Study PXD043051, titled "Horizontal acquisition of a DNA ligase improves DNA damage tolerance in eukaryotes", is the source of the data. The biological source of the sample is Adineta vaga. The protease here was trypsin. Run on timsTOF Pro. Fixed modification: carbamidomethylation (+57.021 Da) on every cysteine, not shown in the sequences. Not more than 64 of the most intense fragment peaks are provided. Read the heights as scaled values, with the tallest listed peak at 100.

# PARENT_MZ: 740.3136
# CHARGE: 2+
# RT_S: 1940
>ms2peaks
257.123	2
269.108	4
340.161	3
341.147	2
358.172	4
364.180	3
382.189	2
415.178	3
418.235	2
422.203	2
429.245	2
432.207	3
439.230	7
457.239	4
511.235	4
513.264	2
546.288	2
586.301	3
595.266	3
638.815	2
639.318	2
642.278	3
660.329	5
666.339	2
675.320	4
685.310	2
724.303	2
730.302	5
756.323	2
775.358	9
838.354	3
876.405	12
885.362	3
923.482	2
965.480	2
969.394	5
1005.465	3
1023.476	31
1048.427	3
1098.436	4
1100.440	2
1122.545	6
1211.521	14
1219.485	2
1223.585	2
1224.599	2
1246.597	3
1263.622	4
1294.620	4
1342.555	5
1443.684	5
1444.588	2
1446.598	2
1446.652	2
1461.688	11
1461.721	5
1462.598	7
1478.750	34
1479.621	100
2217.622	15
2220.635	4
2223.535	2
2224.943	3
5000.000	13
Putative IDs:
- HMLEMNEYPCR [secure, 99%]
Calculated mass: 1478.6105 Da; Error: +1.5 ppm; Explained intensity: 40%; Cleavages seen: 8 of 10; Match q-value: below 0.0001; Observed mass: 1478.613 Da; Order not shown by the fragments: P9-R11
Interpreted peaks: 432.207 -> y3+, 595.266 -> y4+, 724.303 -> y5+, 838.354 -> y6+, 969.394 -> y7+, 1098.436 -> y8+, 1211.521 -> y9+, 1342.555 -> y10+, 269.108 -> b2+, 382.189 -> b3+, 511.235 -> b4+, 642.278 -> b5+, 756.323 -> b6+, 885.362 -> b7+, 1048.427 -> b8+, 415.178 -> y3-NH3+, 364.180 -> b3-H2O+, 1479.621 -> precursor+